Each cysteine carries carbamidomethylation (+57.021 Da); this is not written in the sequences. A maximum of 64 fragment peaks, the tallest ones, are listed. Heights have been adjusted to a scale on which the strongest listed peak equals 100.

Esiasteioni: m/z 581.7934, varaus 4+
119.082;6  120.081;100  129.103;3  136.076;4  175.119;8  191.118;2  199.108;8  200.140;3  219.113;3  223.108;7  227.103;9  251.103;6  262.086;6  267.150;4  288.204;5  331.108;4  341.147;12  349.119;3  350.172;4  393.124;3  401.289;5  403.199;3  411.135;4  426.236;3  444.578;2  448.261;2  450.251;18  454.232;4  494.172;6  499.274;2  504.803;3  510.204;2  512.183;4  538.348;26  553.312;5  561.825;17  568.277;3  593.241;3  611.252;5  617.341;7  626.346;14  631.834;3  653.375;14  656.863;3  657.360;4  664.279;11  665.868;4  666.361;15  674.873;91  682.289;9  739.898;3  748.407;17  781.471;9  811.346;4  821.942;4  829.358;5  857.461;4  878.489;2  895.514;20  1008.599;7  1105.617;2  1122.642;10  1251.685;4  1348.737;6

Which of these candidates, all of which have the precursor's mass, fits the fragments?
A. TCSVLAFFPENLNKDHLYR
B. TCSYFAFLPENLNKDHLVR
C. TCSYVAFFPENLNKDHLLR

Answer C: TCSYVAFFPENLNKDHLLR. A count of matched b and y ions gives 4 for A, 4 for B and 27 for C.

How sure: firm, 99%
Annotation: 175.119 is y1+, 288.204 is y2+, 401.289 is y3+, 538.348 is y4+, 653.375 is y5+, 781.471 is y6+, 895.514 is y7+, 448.261 is y7++, 1008.599 is y8+, 504.803 is y8++, 1122.642 is y9+, 561.825 is y9++, 1251.685 is y10+, 626.346 is y10++, 1348.737 is y11+, 674.873 is y11++, 450.251 is y11+++, 748.407 is y12++, 499.274 is y12+++, 821.942 is y13++, 857.461 is y14++, 262.086 is b2+, 349.119 is b3+, 512.183 is b4+, 611.252 is b5+, 682.289 is b6+, 829.358 is b7+, 878.489 is y7-NH3+, 1105.617 is y9-NH3+, 553.312 is y9-NH3++, 617.341 is y10-H2O++, 665.868 is y11-H2O++, 666.361 is y11-NH3++, 739.898 is y12-NH3++, 331.108 is b3-H2O+, 494.172 is b4-H2O+, 593.241 is b5-H2O+, 664.279 is b6-H2O+, 811.346 is b7-H2O+, 191.118 is int(AF-CO), 199.108 is int(PE-CO), 219.113 is int(AF), 223.108 is int(SY-CO), 227.103 is int(PE), 251.103 is int(SY), 341.147 is int(PEN), 350.172 is int(SYV), 393.124 is int(CSY-H2O), 411.135 is int(CSY), 454.232 is int(PENL), 510.204 is int(CSYV), 568.277 is int(PENLN), 120.081 is imm. F, 136.076 is imm. Y